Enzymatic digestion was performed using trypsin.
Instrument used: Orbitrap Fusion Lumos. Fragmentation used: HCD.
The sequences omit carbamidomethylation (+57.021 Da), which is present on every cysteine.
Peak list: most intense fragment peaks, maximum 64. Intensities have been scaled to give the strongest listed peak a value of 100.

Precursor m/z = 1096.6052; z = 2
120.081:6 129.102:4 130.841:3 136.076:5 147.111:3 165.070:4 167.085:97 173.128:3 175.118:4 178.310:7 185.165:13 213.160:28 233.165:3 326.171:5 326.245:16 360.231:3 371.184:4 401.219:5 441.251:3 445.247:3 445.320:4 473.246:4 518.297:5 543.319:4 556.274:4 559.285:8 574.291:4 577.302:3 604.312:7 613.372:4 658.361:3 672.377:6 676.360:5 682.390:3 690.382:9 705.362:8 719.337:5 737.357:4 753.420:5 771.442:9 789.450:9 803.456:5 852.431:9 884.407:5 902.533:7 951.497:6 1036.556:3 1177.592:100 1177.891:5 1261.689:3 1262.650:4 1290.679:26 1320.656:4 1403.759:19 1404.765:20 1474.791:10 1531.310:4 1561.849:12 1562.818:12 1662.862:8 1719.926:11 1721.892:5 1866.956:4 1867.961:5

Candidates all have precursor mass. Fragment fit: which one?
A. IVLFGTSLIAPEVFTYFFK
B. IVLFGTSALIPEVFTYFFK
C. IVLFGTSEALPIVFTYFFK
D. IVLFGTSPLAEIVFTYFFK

(B)
Matching the b and y ions to the spectrum gives 14 for A, 18 for B, 13 for C and 13 for D.

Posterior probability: 0.99
Ion assignments: 120.08 (Imm-F), 129.10 (y1-H2O), 136.08 (Imm-Y), 147.11 (y1), 185.17 (a2), 213.16 (b2), 326.17 (internal PEV), 326.25 (b3), 360.23 (internal VLF), 441.25 (y3), 574.29 (internal PEVFT), 604.31 (y4), 613.37 (b6-H2O), 705.36 (y5), 771.44 (b8-H2O), 789.45 (b8), 852.43 (y6), 902.53 (b9), 951.50 (y7), 1177.59 (y9), 1290.68 (y10), 1403.76 (y11), 1404.77 (y11 13C), 1474.79 (y12), 1561.85 (y13), 1662.86 (y14), 1719.93 (y15), 1866.96 (y16), 1867.96 (y16 13C)